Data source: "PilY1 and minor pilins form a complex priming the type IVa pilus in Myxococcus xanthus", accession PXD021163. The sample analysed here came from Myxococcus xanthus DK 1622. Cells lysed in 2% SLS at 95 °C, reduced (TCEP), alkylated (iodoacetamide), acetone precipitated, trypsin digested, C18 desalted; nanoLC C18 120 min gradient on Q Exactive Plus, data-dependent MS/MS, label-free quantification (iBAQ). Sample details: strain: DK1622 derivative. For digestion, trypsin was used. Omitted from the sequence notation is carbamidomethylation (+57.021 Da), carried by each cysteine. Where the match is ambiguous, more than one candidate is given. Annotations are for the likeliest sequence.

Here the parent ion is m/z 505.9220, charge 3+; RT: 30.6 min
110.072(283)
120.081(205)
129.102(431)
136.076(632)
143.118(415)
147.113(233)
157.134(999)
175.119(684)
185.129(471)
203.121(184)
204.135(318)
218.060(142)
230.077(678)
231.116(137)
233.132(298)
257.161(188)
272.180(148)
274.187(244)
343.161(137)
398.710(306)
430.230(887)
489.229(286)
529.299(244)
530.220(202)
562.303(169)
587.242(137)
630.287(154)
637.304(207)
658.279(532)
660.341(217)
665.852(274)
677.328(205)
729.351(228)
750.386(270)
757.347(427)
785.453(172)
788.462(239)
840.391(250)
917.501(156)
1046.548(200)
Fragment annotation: 147.113 y1, 204.135 y2, 430.230 y4, 529.299 y5, 660.341 y6, 530.220 b4, 587.242 b5, 658.279 b6, 757.347 b7, 129.102 y1-H2O, 630.287 a6, 729.351 a7, 343.161 internal DGAV
Top candidate: REEDGAVVMVPEGK
Reliability: 99%
Alternative assignments: none found
Chemical formula: C63H106N18O23S; Calculated monoisotopic mass: 1514.7399 Da; Error: +2.8 ppm; Share of listed intensity explained: 33%; Bond coverage: 9 of 13; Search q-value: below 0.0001